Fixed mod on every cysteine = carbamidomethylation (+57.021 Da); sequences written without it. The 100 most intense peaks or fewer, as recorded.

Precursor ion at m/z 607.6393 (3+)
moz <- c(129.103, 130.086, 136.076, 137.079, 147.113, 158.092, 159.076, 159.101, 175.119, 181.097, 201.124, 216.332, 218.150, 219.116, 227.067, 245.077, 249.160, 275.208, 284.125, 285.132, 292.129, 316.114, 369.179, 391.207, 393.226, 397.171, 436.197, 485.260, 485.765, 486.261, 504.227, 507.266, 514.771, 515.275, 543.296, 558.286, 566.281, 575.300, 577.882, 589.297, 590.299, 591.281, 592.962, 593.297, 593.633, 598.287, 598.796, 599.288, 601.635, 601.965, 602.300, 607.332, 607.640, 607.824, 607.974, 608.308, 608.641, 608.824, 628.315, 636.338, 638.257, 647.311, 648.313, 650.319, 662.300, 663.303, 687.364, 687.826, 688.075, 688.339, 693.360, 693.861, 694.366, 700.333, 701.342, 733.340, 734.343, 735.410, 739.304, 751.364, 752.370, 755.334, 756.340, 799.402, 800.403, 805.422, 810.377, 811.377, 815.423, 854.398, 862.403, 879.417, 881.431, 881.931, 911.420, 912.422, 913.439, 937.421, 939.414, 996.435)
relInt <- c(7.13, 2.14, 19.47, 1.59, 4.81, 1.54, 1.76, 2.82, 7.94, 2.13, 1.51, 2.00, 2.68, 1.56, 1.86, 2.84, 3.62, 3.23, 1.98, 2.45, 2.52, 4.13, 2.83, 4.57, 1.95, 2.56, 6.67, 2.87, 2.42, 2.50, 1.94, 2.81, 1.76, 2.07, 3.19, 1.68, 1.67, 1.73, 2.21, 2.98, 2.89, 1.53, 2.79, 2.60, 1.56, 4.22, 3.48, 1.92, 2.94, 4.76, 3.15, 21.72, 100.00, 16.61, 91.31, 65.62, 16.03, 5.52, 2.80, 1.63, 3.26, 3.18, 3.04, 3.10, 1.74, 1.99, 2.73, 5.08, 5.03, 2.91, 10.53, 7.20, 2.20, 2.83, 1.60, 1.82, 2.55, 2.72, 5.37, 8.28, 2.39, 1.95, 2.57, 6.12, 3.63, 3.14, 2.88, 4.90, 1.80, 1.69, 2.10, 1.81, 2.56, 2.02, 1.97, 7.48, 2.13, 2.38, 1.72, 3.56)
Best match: RRPTNSLGSLTSDTCR [90%]
PTMs: only the fixed ones
Calculated monoisotopic mass: 1819.8959 Da
Precursor mass error: +0.1 ppm
Intensity explained: 55%
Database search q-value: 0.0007
Protein: Uncharacterized protein (Esi_0149_0035, D7FKV4)
Stretches of unproven order: R1-L7, S12-D13, T14-C15
Marked peaks: y1-NH3 158.092 | y1 175.119 | y3 436.197 | b9++ 485.260 | b9++ iso1 485.765 | prec-H2O+++ 601.635 | prec-NH3+++ 601.965 | prec-NH3+++ iso1 602.300 | prec+++ 607.640 | prec+++ iso1 607.974 | prec+++ iso2 608.308 | prec+++ iso3 608.641 | y5 638.257 | b13++ 693.360 | b13++ iso1 693.861 | b13++ iso2 694.366 | y6 739.304 | y8 939.414 | y9 996.435

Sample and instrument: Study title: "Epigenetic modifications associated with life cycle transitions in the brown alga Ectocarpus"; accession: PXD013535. The material is from Ectocarpus siliculosus. Experimental condition: strain: Ec32; material: histones from isolated nuclei; extract: acid-extracted histones, SDS-PAGE gel band, protease digest. Protein cleavage by trypsin. How were the spectra acquired? On Q Exactive HF-X, using HCD.